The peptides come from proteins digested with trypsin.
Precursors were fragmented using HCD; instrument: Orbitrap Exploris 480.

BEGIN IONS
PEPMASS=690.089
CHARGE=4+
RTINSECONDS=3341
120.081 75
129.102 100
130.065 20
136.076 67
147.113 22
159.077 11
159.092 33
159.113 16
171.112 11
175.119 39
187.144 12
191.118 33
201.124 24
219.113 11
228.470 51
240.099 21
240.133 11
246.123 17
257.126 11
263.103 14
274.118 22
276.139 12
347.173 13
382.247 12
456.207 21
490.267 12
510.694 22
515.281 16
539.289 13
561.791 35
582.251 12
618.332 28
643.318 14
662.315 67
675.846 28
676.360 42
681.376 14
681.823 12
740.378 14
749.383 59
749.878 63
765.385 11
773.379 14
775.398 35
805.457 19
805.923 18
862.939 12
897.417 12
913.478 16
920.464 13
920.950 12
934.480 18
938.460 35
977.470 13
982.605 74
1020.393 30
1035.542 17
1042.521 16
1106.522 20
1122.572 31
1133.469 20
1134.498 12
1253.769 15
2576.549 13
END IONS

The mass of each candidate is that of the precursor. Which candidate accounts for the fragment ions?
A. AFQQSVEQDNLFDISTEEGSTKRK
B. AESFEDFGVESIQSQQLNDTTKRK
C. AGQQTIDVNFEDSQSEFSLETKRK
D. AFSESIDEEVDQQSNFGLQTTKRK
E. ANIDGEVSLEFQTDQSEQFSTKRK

A, i.e. AFQQSVEQDNLFDISTEEGSTKRK.

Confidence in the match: 0.99
Annotated peaks: 147.113 = y1 | 805.457 = y7 | 934.480 = y8 | 1035.542 = y9 | 1122.572 = y10 | 561.791 = y10²⁺ | 618.332 = y11²⁺ | 675.846 = y12²⁺ | 749.383 = y13²⁺ | 805.923 = y14²⁺ | 862.939 = y15²⁺ | 920.464 = y16²⁺ | 219.113 = b2 | 347.173 = b3 | 129.102 = y1-H2O | 740.378 = y13-H2O²⁺ | 643.318 = b6-H2O | 191.118 = a2 | 120.081 = Imm-F | 749.878 = y13²⁺ M+1